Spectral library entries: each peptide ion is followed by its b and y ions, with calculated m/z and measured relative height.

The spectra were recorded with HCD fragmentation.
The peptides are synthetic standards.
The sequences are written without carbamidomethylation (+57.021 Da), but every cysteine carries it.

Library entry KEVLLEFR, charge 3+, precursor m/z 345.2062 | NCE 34
175.119(999) (y1) | 226.119(18) (y3++) | 258.145(155) (b2) | 322.187(571) (y2)
339.203(121) (y5++) | 357.213(235) (b3) | 451.230(419) (y3) | 470.297(218) (b4)
564.314(310) (y4) | 583.381(25) (b5)

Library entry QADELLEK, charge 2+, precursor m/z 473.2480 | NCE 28
147.113(803) (y1) | 200.103(134) (b2) | 276.155(898) (y2) | 315.130(22) (b3)
373.700(107) (y6++) | 389.239(999) (y3) | 409.219(36) (y7++) | 444.173(19) (b4)
502.324(948) (y4) | 557.257(21) (b5) | 631.366(388) (y5) | 670.341(12) (b6)
746.393(851) (y6) | 799.383(38) (b7) | 817.430(272) (y7)

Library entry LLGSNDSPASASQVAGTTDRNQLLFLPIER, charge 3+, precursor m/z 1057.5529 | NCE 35
175.119(267) (y1) | 227.175(184) (b2) | 284.197(98) (b3) | 304.162(22) (y2)
485.272(22) (b5) | 514.298(247) (y4) | 600.299(33) (b6) | 627.382(57) (y5)
687.331(26) (b7) | 699.914(236) (y11++) | 774.451(67) (y6) | 807.952(41) (y13++)
858.476(53) (y14++) | 886.986(127) (y15++) | 922.505(267) (y16++) | 972.039(132) (y17++)
1036.068(34) (y18++) | 1079.584(274) (y19++) | 1115.103(213) (y20++) | 1128.678(24) (y9)
1158.619(277) (y21++) | 1194.138(158) (y22++) | 1242.664(999) (y23++) | 1286.180(392) (y24++)
1343.693(134) (y25++) | 1398.822(55) (y11) | 1400.715(50) (y26++) | 1444.231(26) (y27++)

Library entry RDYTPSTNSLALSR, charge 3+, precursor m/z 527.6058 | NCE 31
175.119(88) (y1) | 218.103(4) (b3++) | 223.640(3) (y4++) | 262.151(139) (y2)
268.627(19) (b4++) | 272.135(24) (b2) | 280.182(16) (y5++) | 317.153(24) (b5++)
360.669(19) (b6++) | 375.235(273) (y3) | 431.243(6) (y8++) | 435.199(87) (b3)
446.272(999) (y4) | 468.215(12) (b8++) | 511.731(142) (b9++) | 523.285(32) (y10++)
536.246(723) (b4) | 559.356(361) (y5) | 603.791(6) (b11++) | 646.388(315) (y6)
720.331(199) (b6) | 760.431(186) (y7) | 821.379(122) (b7) | 861.479(59) (y8)
935.422(58) (b8) | 948.511(27) (y9) | 1022.454(75) (b9) | 1045.564(6) (y10)
1206.575(5) (b11)

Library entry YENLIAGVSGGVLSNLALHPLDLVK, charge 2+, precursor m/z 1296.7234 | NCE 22
359.265(539) (y3) | 474.292(146) (y4) | 520.240(161) (b4) | 633.324(308) (b5)
684.429(999) (y6) | 704.361(250) (b6) | 821.488(769) (y7) | 860.451(379) (b8)
934.572(202) (y8) | 947.483(241) (b9) | 980.565(238) (y20++) | 1005.609(188) (y9)
1150.670(223) (y23++) | 1160.595(265) (b12) | 1223.671(265) (b24++) | 1273.679(229) (b13)
1319.768(218) (y12) | 1645.964(171) (y16) | 1732.996(475) (y17)

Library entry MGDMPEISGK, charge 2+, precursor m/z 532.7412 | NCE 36
147.113(148) (y1) | 189.069(168) (b2) | 204.134(102) (y2) | 291.166(448) (y3)
304.096(999) (b3) | 315.676(65) (y6++) | 404.250(291) (y4) | 533.293(59) (y5)
630.346(935) (y6) | 761.386(250) (y7) | 876.413(90) (y8) | 933.435(413) (y9)

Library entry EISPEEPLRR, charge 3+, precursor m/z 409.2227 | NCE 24
175.119(25) (y1) | 243.134(27) (b2) | 271.182(52) (y4++) | 330.166(1) (b3)
331.220(1) (y2) | 335.703(82) (y5++) | 400.225(156) (y6++) | 448.751(817) (y7++)
492.267(999) (y8++) | 541.357(21) (y4) | 548.809(22) (y9++) | 670.399(6) (y5)
799.442(2) (y6)

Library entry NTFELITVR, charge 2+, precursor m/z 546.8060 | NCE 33
175.119(151) (y1) | 216.098(328) (b2) | 244.663(5) (y4++) | 274.187(61) (y2)
363.166(64) (b3) | 375.235(313) (y3) | 439.261(19) (y7++) | 488.319(459) (y4)
492.209(54) (b4) | 601.403(688) (y5) | 605.293(12) (b5) | 730.446(921) (y6)
877.514(999) (y7) | 978.562(40) (y8)

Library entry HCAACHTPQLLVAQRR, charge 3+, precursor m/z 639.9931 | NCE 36
175.119(632) (y1) | 298.097(876) (b2) | 369.134(148) (b3) | 419.658(100) (b7++)
540.835(530) (y9++) | 591.359(134) (y10++) | 600.202(119) (b5) | 659.889(233) (y11++)
739.904(157) (y12++) | 775.423(544) (y13++) | 810.941(906) (y14++) | 890.957(999) (y15++)
1080.664(281) (y9)